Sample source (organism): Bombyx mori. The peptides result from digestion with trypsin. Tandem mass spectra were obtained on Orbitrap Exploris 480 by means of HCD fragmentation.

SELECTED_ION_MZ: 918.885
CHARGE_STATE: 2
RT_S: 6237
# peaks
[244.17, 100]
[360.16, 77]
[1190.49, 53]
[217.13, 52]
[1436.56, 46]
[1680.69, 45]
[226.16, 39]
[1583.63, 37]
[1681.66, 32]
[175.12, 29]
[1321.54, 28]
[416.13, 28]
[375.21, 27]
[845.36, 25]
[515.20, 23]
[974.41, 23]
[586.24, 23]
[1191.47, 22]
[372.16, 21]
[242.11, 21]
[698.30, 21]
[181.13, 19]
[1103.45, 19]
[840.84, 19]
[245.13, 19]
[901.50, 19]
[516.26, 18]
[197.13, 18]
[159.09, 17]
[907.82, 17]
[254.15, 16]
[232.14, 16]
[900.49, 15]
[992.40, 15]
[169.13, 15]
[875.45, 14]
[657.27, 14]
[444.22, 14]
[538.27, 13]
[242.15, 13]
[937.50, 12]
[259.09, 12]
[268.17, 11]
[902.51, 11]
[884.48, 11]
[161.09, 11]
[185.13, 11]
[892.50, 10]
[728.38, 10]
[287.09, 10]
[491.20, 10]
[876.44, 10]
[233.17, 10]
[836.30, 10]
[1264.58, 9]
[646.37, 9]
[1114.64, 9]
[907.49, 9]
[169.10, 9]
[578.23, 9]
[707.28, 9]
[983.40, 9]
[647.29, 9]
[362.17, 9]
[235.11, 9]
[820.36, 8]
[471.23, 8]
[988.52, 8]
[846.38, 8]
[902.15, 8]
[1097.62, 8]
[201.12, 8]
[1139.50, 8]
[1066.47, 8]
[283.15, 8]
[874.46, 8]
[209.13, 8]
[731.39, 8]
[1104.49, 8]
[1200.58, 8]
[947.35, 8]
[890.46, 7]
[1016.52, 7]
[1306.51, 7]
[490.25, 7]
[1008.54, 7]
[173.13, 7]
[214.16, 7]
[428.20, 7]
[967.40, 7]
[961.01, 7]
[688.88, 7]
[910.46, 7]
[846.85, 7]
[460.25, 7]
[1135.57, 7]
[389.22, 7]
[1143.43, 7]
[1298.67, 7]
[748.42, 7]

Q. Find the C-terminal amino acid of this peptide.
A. Lysine, K.

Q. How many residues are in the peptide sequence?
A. Number of residues: 14.

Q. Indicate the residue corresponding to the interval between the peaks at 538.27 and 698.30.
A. The match is cysteine (C) with carbamidomethylation: gap 160.03, residue mass 160.03.

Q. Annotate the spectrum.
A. {"y2+ +PK": 244.17, "y3+ +M": 375.21, "y4+ +Y": 538.27, "y5+ +C[Carbamidomethyl]": 698.30, "y6+ +F": 845.36, "y7+ +E": 974.41, "y8+ +E": 1103.45, "y9+ +S": 1190.49, "y10+ +M": 1321.54, "y11+ +D": 1436.56, "y12+ +F": 1583.63, "y13+ +P": 1680.69, "y13++": 840.84, "b2+ +[Carbamidomethyl]-VP": 254.15, "b4+ +FD": 516.26, "b5+ +M": 647.29, "b8+ +SEE": 992.40, "a2+": 226.16, "internal-PFD": 360.16, "internal-PFDM": 491.20, "internal-PFDMS": 578.23, "internal-PFDMSE": 707.28}

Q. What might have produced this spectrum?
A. [Carbamidomethyl]-VPFDMSEEFC[Carbamidomethyl]YMPK
ID confidence: fairly high
Lower-ranked matches: none close

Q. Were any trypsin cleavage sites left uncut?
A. Zero missed sites.